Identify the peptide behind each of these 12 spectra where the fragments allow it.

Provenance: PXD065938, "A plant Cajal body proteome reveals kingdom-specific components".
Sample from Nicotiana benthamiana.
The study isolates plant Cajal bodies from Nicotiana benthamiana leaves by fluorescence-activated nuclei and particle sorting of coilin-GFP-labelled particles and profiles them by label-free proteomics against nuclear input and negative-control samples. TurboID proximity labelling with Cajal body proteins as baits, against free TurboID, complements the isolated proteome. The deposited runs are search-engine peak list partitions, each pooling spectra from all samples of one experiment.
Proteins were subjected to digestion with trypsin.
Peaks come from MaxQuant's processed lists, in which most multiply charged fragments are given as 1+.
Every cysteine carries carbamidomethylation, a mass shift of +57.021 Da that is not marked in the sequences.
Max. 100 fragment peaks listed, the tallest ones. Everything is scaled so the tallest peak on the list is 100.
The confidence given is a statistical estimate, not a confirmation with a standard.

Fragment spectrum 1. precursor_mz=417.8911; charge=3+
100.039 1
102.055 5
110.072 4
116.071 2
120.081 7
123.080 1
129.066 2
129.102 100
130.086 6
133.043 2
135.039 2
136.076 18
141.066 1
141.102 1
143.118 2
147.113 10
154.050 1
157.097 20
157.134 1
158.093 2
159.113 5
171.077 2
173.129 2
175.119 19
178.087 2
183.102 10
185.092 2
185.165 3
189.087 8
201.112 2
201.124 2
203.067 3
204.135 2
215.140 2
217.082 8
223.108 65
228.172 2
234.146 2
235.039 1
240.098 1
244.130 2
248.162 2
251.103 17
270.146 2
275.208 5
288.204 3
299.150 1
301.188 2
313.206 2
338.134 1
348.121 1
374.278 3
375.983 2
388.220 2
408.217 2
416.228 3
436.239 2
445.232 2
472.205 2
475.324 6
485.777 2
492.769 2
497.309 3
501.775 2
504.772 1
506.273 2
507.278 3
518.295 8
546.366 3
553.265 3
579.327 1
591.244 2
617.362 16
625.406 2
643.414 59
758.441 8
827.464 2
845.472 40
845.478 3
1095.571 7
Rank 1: GVSYSDPATVKK
Confidence: 99%
Runners-up: none
Precursor neutral mass: 1250.651 Da
Residues the ladder does not order: G1-V2
Assignments: y1 147.11; y2 275.21; y3 374.28; y4 475.32; y5 546.37; y6 643.41; y7 758.44; y8 845.47; y9++ 504.77; y10 1095.57; b2 157.10; b3 244.13; y1-NH3 130.09; y6-H2O 625.41; y6-H2O++ 313.21; y8-H2O 827.46; b6-H2O 591.24; a2 129.10; internal TV-CO 173.13; internal TV 201.12; internal SD 203.07; internal SY-CO 223.11; internal VK 228.17; internal SY 251.10; internal PAT 270.15; internal SYS 338.13; internal PATVK 497.31; Imm-Y 136.08

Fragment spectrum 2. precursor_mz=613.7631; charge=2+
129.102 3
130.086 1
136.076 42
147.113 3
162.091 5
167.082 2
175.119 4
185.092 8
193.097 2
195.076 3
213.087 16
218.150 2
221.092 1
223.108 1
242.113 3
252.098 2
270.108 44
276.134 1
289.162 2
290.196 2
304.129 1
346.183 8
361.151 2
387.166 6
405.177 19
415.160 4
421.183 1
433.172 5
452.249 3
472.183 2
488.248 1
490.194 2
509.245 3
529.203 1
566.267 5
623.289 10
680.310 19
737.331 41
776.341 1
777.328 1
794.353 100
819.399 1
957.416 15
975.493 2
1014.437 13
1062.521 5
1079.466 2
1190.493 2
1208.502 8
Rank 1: [+26.0157]-EGGYGGGGGYGGGR
Confidence: 75%
Runners-up: none
Precursor neutral mass: 1225.512 Da
Assignments: y1 175.12; y3 289.16; y4 346.18; y5 509.25; y6 566.27; y7 623.29; y8 680.31; y9 737.33; y10 794.35; y11 957.42; y12 1014.44; b2 213.09; b3 270.11; b4 433.17; b5 490.19; y10-NH3 777.33; b2-H2O 195.08; b3-H2O 252.10; b4-H2O 415.16; b5-H2O 472.18; b6-H2O 529.20; a2 185.09; a3 242.11; a4 405.18; internal GY-CO 193.10; internal GY 221.09; Imm-Y 136.08

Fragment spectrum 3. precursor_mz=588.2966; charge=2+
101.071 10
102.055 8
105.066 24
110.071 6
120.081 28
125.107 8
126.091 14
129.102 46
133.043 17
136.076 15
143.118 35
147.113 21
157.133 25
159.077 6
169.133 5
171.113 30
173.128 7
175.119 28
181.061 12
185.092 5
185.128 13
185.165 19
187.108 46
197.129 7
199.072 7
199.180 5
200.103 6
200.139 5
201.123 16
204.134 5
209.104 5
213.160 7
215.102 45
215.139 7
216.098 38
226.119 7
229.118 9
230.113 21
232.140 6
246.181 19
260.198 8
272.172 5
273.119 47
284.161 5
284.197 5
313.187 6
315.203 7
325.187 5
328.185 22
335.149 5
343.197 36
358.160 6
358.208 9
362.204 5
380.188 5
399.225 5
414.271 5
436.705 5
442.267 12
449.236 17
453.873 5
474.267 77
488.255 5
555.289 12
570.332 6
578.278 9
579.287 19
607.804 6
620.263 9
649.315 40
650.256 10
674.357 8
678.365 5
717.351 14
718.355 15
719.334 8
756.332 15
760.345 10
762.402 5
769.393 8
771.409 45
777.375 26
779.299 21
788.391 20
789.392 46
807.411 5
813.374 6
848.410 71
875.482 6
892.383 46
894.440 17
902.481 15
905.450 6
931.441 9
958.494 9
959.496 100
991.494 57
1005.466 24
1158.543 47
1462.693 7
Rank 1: DVIAQAQ[+0.9840]SGTGK
Confidence: 99%
Runners-up: none
Precursor neutral mass: 1174.579 Da
Residues the ladder does not order: D1-V2, G9-T10
Assignments: y1 147.11; y2 204.13; y4 362.20; y5 449.24; y6 578.28; y7 649.32; y8 777.38; y9 848.41; b2 215.10; b3 328.19; b4 399.23; y1-H2O 129.10; y8-NH3 760.35; y8-H2O++ 380.19; a2 187.11; precursor-H2O++ 579.29; internal GTG 216.10; internal VIA 284.20; internal IAQ 313.19; Imm-Q 101.07

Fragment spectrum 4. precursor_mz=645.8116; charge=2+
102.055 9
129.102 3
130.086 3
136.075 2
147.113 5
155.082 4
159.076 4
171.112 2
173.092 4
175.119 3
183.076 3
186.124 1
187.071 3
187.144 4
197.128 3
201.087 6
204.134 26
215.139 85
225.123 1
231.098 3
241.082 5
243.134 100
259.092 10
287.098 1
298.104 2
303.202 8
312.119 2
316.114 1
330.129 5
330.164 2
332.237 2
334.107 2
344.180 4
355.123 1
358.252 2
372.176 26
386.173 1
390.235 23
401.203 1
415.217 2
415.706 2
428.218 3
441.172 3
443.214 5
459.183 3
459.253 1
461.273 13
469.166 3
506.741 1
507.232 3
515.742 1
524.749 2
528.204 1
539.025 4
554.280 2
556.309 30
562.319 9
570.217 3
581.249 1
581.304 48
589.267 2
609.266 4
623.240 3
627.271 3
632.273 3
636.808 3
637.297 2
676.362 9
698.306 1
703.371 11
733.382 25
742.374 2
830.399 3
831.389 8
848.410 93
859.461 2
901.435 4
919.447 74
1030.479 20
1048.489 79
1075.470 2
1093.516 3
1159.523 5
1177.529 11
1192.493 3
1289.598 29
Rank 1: LEEAN[+0.9840]GNTASVGK
Confidence: 99%
Runners-up: none
Precursor neutral mass: 1289.609 Da
Residues the ladder does not order: none
Assignments: y1 147.11; y2 204.13; y3 303.20; y4 390.24; y5 461.27; y6 562.32; y7 676.36; y8 733.38; y9 848.41; y10 919.45; y11 1048.49; y11++ 524.75; y12 1177.53; y12++ 589.27; b2 243.13; b3 372.18; b4 443.21; y1-H2O 129.10; y1-NH3 130.09; y2-H2O 186.12; y9-H2O 830.40; y9-NH3 831.39; y9-H2O++ 415.71; y10-H2O 901.44; y11-H2O 1030.48; y11-H2O++ 515.74; y12-H2O 1159.52; b2-H2O 225.12; a2 215.14; a3 344.18; a4 415.22; precursor-H2O++ 636.81; precursor-NH3++ 637.30; internal TA-H2O 155.08; internal AS 159.08; internal TA 173.09; internal EA-H2O 183.08; internal AN[+0.9840] 187.07; internal EA 201.09; internal EE-CO 231.10; internal EE-H2O 241.08; internal EE 259.09; internal N[+0.9840]GN 287.10; internal EAN[+0.9840]-H2O 298.10; internal EEA-H2O 312.12; internal EAN[+0.9840] 316.11; internal EEA 330.13; Imm-E 102.06

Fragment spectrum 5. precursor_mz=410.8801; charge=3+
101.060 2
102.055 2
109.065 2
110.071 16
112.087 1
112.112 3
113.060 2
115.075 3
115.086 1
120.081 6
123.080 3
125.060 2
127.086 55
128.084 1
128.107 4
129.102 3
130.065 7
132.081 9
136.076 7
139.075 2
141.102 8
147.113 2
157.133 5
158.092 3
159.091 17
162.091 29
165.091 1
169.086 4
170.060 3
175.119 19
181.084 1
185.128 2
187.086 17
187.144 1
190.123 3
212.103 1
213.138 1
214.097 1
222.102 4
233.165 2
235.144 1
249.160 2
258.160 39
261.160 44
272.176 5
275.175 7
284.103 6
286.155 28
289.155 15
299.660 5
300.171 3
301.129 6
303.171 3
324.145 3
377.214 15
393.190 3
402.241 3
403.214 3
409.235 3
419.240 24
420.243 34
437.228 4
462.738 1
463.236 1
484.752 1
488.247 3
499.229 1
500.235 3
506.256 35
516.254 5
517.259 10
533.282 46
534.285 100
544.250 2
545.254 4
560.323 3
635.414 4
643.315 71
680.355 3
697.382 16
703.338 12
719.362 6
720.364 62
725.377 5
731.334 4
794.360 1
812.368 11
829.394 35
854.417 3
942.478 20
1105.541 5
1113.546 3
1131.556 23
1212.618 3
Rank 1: [+26.0157]-VYLWHETTR
Confidence: 75%
Runners-up: none
Precursor neutral mass: 1229.618 Da
Assignments: y1 175.12; y3 377.21; y4 506.26; y5 643.32; y6 829.39; y7 942.48; y8 1105.54; b2 289.16; b3 402.24; b5 725.38; b6 854.42; y1-NH3 158.09; y4-H2O 488.25; y6-NH3 812.37; y7-H2O++ 462.74; a2 261.16; a5 697.38; internal LWH 437.23; internal YLW 463.24; Imm-E 102.06; Imm-H 110.07; Imm-R-NH3 112.09; Imm-Y 136.08; Imm-W 159.09

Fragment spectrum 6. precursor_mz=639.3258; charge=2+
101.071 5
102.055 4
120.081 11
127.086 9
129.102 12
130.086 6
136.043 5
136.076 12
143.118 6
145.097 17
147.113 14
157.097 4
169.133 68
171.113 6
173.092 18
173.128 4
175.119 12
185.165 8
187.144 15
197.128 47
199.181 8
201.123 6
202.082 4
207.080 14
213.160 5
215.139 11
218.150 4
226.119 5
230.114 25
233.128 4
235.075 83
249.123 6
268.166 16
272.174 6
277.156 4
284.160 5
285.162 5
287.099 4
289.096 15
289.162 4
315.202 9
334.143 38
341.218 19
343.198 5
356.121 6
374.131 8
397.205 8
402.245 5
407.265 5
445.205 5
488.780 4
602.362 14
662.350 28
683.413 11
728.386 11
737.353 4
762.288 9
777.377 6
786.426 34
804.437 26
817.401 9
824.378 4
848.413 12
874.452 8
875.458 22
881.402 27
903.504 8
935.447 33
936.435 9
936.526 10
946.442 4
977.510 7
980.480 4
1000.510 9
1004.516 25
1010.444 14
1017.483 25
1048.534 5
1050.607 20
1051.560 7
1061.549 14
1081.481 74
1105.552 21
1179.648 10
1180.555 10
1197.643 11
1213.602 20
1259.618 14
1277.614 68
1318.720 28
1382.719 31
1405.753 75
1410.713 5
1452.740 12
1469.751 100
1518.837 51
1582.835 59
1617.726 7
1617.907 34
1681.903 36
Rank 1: TAGLSADPEAFAK
Confidence: 90%
Runners-up: none
Precursor neutral mass: 1276.637 Da
Residues the ladder does not order: T1-A2, P8-F11
Assignments: y1 147.11; y2 218.15; y6 662.35; y7 777.38; y8 848.41; y9 935.45; y10 1048.53; y11 1105.55; b2 173.09; b3 230.11; b4 343.20; y1-H2O 129.10; y1-NH3 130.09; y2-NH3 201.12; b9-H2O 824.38; a2 145.10; a4 315.20; Imm-E 102.06; Imm-F 120.08

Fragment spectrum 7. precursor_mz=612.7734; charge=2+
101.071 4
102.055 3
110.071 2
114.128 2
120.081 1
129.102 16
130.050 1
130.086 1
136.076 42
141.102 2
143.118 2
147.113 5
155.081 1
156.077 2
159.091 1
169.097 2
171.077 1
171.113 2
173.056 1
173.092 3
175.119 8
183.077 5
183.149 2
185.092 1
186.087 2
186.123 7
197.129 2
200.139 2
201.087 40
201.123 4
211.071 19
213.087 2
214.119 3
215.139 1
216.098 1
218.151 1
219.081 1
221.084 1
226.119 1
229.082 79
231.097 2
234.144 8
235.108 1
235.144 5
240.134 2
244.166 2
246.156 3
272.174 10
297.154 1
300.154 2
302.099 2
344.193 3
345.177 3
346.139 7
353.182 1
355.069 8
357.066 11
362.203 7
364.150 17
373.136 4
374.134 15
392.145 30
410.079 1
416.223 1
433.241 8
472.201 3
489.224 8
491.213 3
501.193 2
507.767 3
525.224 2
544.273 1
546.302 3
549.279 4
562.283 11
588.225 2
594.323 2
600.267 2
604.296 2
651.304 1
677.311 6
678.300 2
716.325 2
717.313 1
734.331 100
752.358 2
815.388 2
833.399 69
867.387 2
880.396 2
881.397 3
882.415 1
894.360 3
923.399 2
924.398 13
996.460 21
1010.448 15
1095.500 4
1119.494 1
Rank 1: [+42.0106]-DAYVGDEAQSK
Confidence: 60%
Runners-up: none
Precursor neutral mass: 1223.532 Da
Assignments: y1 147.11; y2 234.14; y3 362.20; y4 433.24; y5 562.28; y6 677.31; y7 734.33; y8 833.40; y9 996.46; b2 229.08; b3 392.15; b4 491.21; y1-H2O 129.10; y1-NH3 130.09; y3-H2O 344.19; y3-NH3 345.18; y5-H2O 544.27; y7-H2O 716.33; y8-H2O 815.39; b2-H2O 211.07; b3-H2O 374.13; a1 130.05; a2 201.09; a3 364.15; internal GD 173.06; internal QS 216.10; internal AY 235.11; internal GDE 302.10; internal GDEA 373.14; Imm-Q 101.07; Imm-E 102.06; Imm-Y 136.08

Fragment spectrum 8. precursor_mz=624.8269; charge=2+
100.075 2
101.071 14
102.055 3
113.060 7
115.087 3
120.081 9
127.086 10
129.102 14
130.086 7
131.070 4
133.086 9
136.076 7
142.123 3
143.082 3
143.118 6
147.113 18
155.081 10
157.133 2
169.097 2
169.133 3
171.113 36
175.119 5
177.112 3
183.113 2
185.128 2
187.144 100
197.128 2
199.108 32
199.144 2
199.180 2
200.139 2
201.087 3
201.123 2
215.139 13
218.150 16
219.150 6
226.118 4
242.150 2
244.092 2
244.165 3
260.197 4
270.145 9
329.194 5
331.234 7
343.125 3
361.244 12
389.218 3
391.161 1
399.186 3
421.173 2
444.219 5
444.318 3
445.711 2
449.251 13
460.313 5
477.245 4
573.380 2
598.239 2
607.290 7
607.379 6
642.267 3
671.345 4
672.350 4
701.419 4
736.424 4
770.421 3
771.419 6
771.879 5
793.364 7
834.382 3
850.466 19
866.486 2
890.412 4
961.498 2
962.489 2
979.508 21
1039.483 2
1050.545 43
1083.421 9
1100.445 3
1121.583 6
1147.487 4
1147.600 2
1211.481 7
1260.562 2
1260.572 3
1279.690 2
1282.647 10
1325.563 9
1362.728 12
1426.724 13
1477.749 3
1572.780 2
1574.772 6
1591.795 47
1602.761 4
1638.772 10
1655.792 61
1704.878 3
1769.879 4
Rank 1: [+26.0157]-TAAENEFVTLK
Confidence: 75%
Runners-up: none
Precursor neutral mass: 1247.639 Da
Assignments: y1 147.11; y2 260.20; y3 361.24; y4 460.31; y5 607.38; y6 736.42; y7 850.47; y8 979.51; y9 1050.55; y10 1121.58; b2 199.11; b3 270.15; b4 399.19; b6 642.27; y1-H2O 129.10; y1-NH3 130.09; y8-H2O 961.50; y8-NH3 962.49; a1 100.08; a2 171.11; a3 242.15; internal NEF 391.16; Imm-E 102.06; Imm-F 120.08

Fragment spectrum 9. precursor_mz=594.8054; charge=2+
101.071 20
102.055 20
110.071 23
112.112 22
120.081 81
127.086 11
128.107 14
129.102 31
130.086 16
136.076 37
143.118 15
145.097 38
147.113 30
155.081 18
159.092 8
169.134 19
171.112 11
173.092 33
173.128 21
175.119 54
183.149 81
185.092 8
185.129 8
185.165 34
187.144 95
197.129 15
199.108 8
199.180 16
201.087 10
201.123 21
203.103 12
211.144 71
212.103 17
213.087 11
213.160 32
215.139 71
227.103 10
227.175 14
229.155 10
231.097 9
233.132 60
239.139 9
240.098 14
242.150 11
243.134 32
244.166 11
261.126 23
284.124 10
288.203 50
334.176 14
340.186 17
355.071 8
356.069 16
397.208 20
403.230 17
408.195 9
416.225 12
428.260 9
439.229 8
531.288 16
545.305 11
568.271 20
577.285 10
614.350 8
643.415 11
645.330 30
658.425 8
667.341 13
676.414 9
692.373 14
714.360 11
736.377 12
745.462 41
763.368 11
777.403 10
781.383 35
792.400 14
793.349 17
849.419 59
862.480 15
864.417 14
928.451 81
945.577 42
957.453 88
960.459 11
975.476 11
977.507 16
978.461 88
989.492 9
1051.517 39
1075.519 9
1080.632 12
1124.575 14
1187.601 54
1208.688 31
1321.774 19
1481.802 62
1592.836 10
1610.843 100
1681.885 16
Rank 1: [+26.0157]-LAEGFNGADLR
Confidence: 80%
Runners-up: none
Precursor neutral mass: 1187.596 Da
Assignments: y1 175.12; y2 288.20; y3 403.23; y5 531.29; y6 645.33; y7 792.40; y8 849.42; y9 978.46; b2 211.14; b3 340.19; b4 397.21; y9-H2O 960.46; a1 112.11; a2 183.15; Imm-E 102.06; Imm-F 120.08

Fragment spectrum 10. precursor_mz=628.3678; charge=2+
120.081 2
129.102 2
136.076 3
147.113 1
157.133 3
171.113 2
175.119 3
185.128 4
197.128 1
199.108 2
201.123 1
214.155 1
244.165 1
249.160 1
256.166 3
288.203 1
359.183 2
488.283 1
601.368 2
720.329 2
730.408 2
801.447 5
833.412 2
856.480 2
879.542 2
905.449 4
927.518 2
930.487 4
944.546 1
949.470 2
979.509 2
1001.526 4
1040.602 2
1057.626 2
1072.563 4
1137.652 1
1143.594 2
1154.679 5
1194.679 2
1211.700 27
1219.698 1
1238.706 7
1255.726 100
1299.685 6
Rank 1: TPLANLIRW[+15.9949]R
Confidence: 40%
Runners-up: none
Precursor neutral mass: 1254.721 Da
Assignments: y1 175.12; y7 944.55; y8 1057.63; y9 1154.68; b2 199.11; b8 879.54; y2-H2O 359.18; y6-NH3 856.48; y7-NH3 927.52; y8-NH3 1040.60; y9-NH3 1137.65; a2 171.11; precursor 1255.73

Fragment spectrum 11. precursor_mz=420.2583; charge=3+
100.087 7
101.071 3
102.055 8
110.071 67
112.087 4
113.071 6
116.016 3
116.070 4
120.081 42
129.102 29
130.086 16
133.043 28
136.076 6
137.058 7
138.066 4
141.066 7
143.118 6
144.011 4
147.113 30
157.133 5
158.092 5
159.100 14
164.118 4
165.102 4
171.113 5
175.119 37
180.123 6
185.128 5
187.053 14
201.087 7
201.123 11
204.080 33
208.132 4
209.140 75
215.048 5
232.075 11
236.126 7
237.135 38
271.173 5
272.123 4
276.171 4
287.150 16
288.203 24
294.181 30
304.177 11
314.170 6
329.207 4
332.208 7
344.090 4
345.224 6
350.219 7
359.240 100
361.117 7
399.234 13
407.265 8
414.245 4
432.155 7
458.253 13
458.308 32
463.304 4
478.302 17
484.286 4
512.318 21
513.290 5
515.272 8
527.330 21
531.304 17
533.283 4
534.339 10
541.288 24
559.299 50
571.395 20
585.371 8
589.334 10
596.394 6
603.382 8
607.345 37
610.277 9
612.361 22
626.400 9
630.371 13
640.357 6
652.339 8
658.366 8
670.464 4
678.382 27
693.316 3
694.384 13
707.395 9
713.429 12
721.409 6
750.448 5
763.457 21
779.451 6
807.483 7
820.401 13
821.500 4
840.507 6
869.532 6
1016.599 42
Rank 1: KIVWSVGVLEK with an M+1 precursor
Confidence: 15%
Runners-up: LLVM[+15.9949]DVGIIIR with an M+1 precursor, 10%
The fragments do not clearly separate these candidates.
Precursor neutral mass: 1257.753 Da (M+1 peak)
Assignments, assuming the first: y1 147.11; b4 527.33; b6 713.43; b8 869.53; y1-H2O 129.10; y1-NH3 130.09; precursor-NH3+++ 414.25; Imm-E 102.06

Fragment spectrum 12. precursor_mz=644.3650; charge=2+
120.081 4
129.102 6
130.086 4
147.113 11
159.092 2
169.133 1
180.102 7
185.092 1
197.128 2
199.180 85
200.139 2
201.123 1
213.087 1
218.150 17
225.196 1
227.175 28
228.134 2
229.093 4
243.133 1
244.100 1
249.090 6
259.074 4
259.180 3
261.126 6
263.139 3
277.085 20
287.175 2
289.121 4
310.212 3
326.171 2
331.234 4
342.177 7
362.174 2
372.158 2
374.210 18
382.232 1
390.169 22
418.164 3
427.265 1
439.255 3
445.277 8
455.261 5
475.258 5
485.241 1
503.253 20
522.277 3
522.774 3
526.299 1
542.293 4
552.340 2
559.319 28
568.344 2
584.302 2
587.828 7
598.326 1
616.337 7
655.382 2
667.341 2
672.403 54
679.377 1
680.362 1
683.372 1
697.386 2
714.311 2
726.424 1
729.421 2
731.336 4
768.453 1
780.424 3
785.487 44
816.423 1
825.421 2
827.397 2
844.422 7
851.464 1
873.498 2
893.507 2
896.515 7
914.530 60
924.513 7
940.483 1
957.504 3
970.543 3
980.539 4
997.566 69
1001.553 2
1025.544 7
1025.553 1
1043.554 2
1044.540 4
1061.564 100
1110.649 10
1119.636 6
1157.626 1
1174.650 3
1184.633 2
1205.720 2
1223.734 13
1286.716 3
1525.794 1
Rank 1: LIM[+15.9949]ELINNIAK
Confidence: 90%
Runners-up: none
Precursor neutral mass: 1286.715 Da
Residues the ladder does not order: none
Assignments: y1 147.11; y2 218.15; y3 331.23; y4 445.28; y5 559.32; y6 672.40; y7 785.49; y8 914.53; y9 1061.56; y10 1174.65; y10++ 587.83; b2 227.18; b3 374.21; b4 503.25; b5 616.34; b6 729.42; b8 957.50; y1-H2O 129.10; y1-NH3 130.09; y2-H2O 200.14; y2-NH3 201.12; y4-H2O 427.27; y5-NH3 542.29; y6-NH3 655.38; y7-NH3 768.45; y8-H2O 896.52; y9-CH4SO 997.57; y9-H2O 1043.55; y9-NH3 1044.54; y9-H2O++ 522.28; y9-NH3++ 522.77; y10-CH4SO 1110.65; y10-NH3 1157.63; b3-CH4SO 310.21; b4-CH4SO 439.26; b4-H2O 485.24; b5-CH4SO 552.34; b5-H2O 598.33; b8-CH4SO 893.51; b8-NH3 940.48; a2 199.18; a4 475.26; internal IN 228.13; internal NN 229.09; internal EL 243.13; internal M[+15.9949]E-CO 249.09; internal M[+15.9949]E-H2O 259.07; internal IM[+15.9949] 261.13; internal M[+15.9949]E 277.09; internal INN 342.18; internal IM[+15.9949]E-H2O 372.16; internal IM[+15.9949]E 390.17; internal LINN 455.26